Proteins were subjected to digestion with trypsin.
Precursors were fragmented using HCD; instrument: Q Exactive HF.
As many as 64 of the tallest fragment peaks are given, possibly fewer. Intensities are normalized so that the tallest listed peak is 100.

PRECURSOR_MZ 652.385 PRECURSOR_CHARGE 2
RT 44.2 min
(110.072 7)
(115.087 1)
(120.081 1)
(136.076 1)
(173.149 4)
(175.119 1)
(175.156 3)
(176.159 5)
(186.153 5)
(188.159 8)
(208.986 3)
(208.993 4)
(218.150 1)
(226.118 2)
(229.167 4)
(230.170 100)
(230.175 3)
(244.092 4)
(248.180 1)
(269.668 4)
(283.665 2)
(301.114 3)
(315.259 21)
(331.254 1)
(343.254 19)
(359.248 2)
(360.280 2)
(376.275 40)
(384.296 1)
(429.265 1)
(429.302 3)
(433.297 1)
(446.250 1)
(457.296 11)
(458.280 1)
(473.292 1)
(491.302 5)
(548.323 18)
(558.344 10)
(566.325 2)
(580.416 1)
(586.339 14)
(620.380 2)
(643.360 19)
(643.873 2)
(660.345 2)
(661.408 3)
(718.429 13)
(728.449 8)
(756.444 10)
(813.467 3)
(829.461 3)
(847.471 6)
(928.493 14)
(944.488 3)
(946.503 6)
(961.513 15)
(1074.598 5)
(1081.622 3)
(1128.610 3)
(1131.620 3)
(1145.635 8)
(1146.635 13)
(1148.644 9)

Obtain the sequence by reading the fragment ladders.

The precursor m/z of 652.385 at charge 2+ translates to a neutral mass of 1302.755 Da.

y ladder, read from the C-terminal end, beginning with water plus a proton (19.018):
y1 376.275: +357.257 = K(+229.16)
y2 491.302: +115.027 = D
y3 548.323: +57.021 = G
y4 661.408: +113.085 = L/I
y5 718.429: +57.021 = G
y6 847.471: +129.042 = E
y7 961.513: +114.042 = N
From the last y ion up to MH+: 342.25 = L/I with the terminal +229.16

The b ladder begins at 1.007 (a proton) and is read from the N-terminus:
b1 343.254: +342.247 = L/I with the terminal +229.16
b2 457.296: +114.042 = N
b3 586.339: +129.043 = E
b4 643.360: +57.021 = G
b5 756.444: +113.084 = L/I
b6 813.467: +57.023 = G
b7 928.493: +115.026 = D
From: last b ion; to: whole peptide (MH+ - H2O); difference: 357.26 = K(+229.16)

Matched peptide: [TMT6plex]-INEGIGDK[TMT6plex]. Calculated mass: 1302.755 Da. The masses do not tell L from I, so that choice is not read from the ladders.

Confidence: secure
Fragment matches: whole tag at 230.170 | internal-NE at 244.092 | internal-NEG at 301.114 | a1 at 315.259 | b1 at 343.254 | y1-17 at 359.248 | y1 at 376.275 | a2 at 429.302 | b2 at 457.296 | y2-18 at 473.292 | y2 at 491.302 | y3 at 548.323 | a3 at 558.344 | b3 at 586.339 | b4 at 643.360 | prec-17(2+) at 643.873 | y4 at 661.408 | y5 at 718.429 | a5 at 728.449 | b5 at 756.444 | b6 at 813.467 | y6-18 at 829.461 | y6 at 847.471 | b7 at 928.493 | y7-17 at 944.488 | y7 at 961.513